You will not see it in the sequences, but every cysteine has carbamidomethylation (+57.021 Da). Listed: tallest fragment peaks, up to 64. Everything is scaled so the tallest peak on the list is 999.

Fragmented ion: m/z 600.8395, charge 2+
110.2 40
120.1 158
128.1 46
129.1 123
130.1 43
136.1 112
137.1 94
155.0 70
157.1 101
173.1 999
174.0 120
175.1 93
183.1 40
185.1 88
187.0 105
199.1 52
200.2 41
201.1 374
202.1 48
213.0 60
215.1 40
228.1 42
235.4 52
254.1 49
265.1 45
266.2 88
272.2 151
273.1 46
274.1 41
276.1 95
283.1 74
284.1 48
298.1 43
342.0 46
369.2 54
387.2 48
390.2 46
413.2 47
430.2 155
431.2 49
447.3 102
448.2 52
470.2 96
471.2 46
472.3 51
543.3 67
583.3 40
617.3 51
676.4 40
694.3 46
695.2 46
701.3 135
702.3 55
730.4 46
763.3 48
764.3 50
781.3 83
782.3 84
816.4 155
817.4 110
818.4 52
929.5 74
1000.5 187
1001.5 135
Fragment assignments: 120.1 -> F immonium, 155.0 -> y1, 173.1 -> a2, 183.1 -> b2-H2O, 201.1 -> b2, 254.1 -> b3-H2O, 265.1 -> y2-H2O, 266.2 -> y2-NH3, 272.2 -> b3, 283.1 -> y2, 413.2 -> y3-NH3, 430.2 -> y3, 431.2 -> y3 iso1, 472.3 -> a5, 543.3 -> y4, 701.3 -> y6, 702.3 -> y6 iso1, 816.4 -> y7, 929.5 -> y8, 1000.5 -> y9, 1001.5 -> y9 iso1
Best match: TVALDGTLFQK[Label:13C(6)15N(2)] - secure
Precursor error: +0.3 ppm
Intensity explained: 53%
Cleavages seen: 8 of 10
Protein match: Structural maintenance of chromosomes protein 1A (SMC1A, Q14683)
Residues: 638-648
Observed mass: 1199.664 Da

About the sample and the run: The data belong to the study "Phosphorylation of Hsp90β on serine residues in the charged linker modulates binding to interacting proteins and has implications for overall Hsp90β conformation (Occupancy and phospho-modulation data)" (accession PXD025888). The analysed material came from Homo sapiens. The instrument was Orbitrap Fusion. Expect fragment mass errors of up to 0.5 m/z.